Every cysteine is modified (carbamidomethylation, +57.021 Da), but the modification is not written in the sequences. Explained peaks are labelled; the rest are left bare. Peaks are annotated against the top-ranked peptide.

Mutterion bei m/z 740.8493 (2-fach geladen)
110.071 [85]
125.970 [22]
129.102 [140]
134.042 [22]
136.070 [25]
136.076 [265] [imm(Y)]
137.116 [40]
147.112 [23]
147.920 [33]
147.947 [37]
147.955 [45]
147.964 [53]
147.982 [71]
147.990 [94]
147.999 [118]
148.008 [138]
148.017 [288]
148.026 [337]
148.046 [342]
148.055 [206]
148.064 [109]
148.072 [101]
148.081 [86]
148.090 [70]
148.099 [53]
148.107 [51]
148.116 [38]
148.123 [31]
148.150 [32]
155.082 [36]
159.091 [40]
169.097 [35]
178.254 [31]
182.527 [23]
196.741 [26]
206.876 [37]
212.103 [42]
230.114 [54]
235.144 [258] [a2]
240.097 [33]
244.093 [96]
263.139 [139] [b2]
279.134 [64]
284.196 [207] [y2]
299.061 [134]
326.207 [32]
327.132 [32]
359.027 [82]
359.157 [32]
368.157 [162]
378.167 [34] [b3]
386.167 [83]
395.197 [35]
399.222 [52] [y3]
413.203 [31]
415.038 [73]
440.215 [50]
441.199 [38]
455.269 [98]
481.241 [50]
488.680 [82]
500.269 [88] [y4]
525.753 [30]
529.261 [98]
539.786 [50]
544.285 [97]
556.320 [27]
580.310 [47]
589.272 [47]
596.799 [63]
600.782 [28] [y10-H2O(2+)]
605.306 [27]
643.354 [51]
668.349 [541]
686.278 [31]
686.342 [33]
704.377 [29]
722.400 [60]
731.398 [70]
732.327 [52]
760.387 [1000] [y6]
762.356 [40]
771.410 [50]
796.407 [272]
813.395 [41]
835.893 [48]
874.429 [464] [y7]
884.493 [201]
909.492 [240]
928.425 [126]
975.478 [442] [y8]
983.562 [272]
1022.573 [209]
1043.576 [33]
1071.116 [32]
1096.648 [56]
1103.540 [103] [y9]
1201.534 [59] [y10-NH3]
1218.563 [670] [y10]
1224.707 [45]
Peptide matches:
#1 VYDQTNPYTDVR[Label:13C(6)15N(4)] - 0.99
Theoretical neutral mass: 1479.6869 Da; Intensity explained: 34%; Bond coverage: 8 of 11; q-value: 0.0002; Taxon: Homo sapiens; Order taken from the database: V1-Y2, P7-Y8, V11-R12

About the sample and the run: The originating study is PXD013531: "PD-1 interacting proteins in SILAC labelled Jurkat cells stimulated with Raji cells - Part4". The sample material stems from Homo sapiens. The sample: strain: Jurkat T cells with heavy-labelled Raji B cells; material: PD-1-OST affinity-purified complexes from cell lysate; extract: Strep-Tactin affinity purification. Digestion: trypsin. Instrument | Orbitrap Fusion Lumos. Fragments with a clear isotope pattern were recalculated as singly charged ions.